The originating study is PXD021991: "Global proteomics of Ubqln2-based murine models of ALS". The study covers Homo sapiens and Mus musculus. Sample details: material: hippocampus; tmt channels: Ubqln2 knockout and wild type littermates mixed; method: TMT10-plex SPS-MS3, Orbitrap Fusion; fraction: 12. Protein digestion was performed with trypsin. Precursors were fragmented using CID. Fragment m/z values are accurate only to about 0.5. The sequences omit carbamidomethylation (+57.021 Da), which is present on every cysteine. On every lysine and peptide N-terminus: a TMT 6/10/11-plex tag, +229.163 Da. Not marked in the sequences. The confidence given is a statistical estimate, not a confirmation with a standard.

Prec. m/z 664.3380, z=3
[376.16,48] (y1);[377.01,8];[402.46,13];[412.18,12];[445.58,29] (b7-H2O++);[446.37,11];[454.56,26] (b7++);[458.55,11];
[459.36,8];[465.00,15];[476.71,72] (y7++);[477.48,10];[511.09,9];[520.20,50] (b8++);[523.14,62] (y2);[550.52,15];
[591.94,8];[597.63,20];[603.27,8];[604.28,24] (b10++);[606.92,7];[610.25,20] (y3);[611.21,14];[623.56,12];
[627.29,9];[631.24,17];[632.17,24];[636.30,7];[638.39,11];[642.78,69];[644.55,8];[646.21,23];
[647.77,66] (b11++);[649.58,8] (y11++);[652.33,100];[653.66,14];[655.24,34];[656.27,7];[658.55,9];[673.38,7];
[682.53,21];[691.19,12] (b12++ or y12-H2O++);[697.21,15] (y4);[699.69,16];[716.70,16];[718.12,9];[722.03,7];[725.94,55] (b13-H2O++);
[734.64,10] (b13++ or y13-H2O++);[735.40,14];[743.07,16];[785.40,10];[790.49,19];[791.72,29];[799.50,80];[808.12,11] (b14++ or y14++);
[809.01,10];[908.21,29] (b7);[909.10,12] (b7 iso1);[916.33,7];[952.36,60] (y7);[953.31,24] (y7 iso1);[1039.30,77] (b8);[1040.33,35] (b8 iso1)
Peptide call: M(ox)QSTGSAMPASSSFK
Certainty: high
Lower-ranked matches: MQSTGSAM(ox)PASSSFK, very low
Same sequence; the site is what is uncertain.
Error: +0.8 ppm
Source protein: Centrosomal protein of 170 kDa (Cep170, Q6A065)
Neutral mass: 1989.992 Da
Stretches of unproven order: M1-T4, G5-A7, P9-A10